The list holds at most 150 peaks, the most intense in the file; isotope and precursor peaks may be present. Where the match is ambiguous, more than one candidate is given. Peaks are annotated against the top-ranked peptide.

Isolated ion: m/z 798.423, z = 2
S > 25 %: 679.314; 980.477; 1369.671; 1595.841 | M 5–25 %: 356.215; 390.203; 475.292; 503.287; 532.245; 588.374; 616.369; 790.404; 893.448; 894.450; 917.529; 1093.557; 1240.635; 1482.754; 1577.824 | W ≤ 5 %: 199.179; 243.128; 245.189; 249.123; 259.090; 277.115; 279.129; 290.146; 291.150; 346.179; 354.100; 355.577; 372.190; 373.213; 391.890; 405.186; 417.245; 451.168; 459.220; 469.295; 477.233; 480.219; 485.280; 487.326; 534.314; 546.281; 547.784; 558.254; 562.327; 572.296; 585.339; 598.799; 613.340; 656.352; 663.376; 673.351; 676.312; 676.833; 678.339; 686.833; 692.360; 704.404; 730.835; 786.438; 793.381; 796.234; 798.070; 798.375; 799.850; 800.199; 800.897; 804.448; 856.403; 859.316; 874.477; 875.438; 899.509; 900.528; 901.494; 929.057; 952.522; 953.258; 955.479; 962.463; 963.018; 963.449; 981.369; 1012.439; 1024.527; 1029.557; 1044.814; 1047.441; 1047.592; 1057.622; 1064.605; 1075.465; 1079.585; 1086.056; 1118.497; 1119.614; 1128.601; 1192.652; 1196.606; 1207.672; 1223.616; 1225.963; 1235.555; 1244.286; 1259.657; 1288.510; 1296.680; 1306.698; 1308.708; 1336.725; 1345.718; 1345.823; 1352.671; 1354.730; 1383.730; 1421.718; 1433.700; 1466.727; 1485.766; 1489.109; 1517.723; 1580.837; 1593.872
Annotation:
m/z 1595.841: precursor
m/z 980.477: y7
m/z 1369.671: y10
m/z 679.314: y5
m/z 616.369: b5
m/z 503.287: b4
m/z 532.245: y4
m/z 1240.635: y9
m/z 1093.557: y8
m/z 356.215: b3
m/z 893.448: y6
m/z 917.529: b7
m/z 390.203: int IEF
m/z 475.292: a4
m/z 1482.754: y11
m/z 588.374: a5
m/z 963.449: y7-NH3
m/z 1192.652: b9
m/z 676.833: y10-NH3++
m/z 1047.592: b8-NH3
m/z 962.463: y7-H2O
m/z 899.509: b7-H2O
m/z 372.190: int IEF-H2O
m/z 1064.605: b8
m/z 1223.616: y9-NH3
m/z 485.280: b4-H2O
m/z 875.438: y6-H2O
m/z 477.233: int EFLS
m/z 199.179: a2
m/z 290.146: y2
m/z 1421.718: b11
m/z 1306.698: b10
Top hit: LIEFLSK(hib)FQNDR (90%)
Mods: hydroxyisobutyrylation on K7
Chemical formula: C73H114N18O22
Calculated monoisotopic mass: 1594.8355 Da
Intensity explained: 71%
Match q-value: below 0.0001
Species: Mus musculus
Measured neutral mass: 1594.831 Da
Stretches of unproven order: none

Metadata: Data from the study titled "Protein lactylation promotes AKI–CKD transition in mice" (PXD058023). The biological material was derived from Mus musculus. Conditions of this sample: material: kidney. Proteins were digested with trypsin. Spectrometer: timsTOF Pro. The software merged each recognised isotope cluster into one peak at charge 1.